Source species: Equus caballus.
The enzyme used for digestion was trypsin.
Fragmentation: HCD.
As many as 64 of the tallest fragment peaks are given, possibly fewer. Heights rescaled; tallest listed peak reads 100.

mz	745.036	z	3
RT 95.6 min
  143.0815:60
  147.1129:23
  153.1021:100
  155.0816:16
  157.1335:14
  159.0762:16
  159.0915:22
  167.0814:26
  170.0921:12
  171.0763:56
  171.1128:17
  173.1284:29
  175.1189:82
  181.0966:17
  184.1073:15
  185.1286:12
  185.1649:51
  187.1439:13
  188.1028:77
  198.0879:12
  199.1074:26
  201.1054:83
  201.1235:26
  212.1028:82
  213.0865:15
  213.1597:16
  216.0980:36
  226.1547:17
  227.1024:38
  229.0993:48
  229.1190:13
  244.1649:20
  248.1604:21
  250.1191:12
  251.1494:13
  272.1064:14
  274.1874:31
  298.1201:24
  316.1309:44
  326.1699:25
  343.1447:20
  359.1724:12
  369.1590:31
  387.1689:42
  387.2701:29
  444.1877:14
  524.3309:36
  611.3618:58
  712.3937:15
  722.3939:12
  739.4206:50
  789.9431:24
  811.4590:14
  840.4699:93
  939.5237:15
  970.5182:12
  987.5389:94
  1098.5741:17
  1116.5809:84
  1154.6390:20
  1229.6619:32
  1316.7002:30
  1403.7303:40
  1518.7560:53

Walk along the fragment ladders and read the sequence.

The precursor appears at m/z 745.036 with charge 3+; its neutral mass is 2232.086 Da.

y series, C-terminal end first, starting from the mass of water plus a proton (19.018):
y1 175.1189: +156.1011 = R
y2 274.1874: +99.0685 = V
y3 387.2701: +113.0827 = L/I
y4 524.3309: +137.0608 = H
y5 611.3618: +87.0309 = S
y6 739.4206: +128.0588 = Q
y7 840.4699: +101.0493 = T
y8 987.5389: +147.0690 = F
y9 1116.5809: +129.0420 = E
y10 1229.6619: +113.0810 = L/I
y11 1316.7002: +87.0383 = S
y12 1403.7303: +87.0301 = S
y13 1518.7560: +115.0257 = D
Gap from the last y ion to MH+: 714.34 = unidentified residues

The b ions, taken from the N-terminus, build up from a proton (1.007):
b2 216.0980: +215.0907 = a gap that fits N + T, or Q + S (order open)
b4 444.1877: +228.0897 = a gap that fits M + P, or N + N (order open)

b 444.1877 plus y 1518.7560 differs from the neutral mass plus two protons by 271.16 = unidentified residues

Sequence with mass gaps: [215.0907 Da][228.0897 Da][271.16 Da]DSSLEFTQSHLVR. I and L are not distinguished.

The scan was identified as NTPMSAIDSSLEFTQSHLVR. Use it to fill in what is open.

215.0907 = NT (calculated 215.091)
228.0897 = PM (calculated 228.093)
271.16 = SAI (calculated 271.153)
Calculated mass 2232.084 Da; observed 2232.086 Da.

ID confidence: 99%
Peaks accounted for: y1 (175.1189); y2 (274.1874); y3 (387.2701); y4 (524.3309); y5 (611.3618); y6 (739.4206); y7 (840.4699); y8 (987.5389); y9 (1116.5809); y10 (1229.6619); y11 (1316.7002); y12 (1403.7303); y13 (1518.7560); b2 (216.0980); b4 (444.1877); y6-NH3 (722.3939); y8-NH3 (970.5182); y9-H2O (1098.5741); b2-H2O (198.0879); a2 (188.1028); int(AI-CO) (157.1335); int(SA) (159.0762); int(TP-CO) (171.1128); int(SL-CO) (173.1284); int(TP-H2O) (181.0966); int(AI) (185.1286); int(LV-CO) (185.1649); int(TP) (199.1074); int(PM-CO) (201.1054); int(SL) (201.1235); int(LV) (213.1597); int(PM) (229.0993); int(ID) (229.1190); int(HL) (251.1494); int(PMS-H2O) (298.1201); int(PMS) (316.1309); int(PMSA) (387.1689)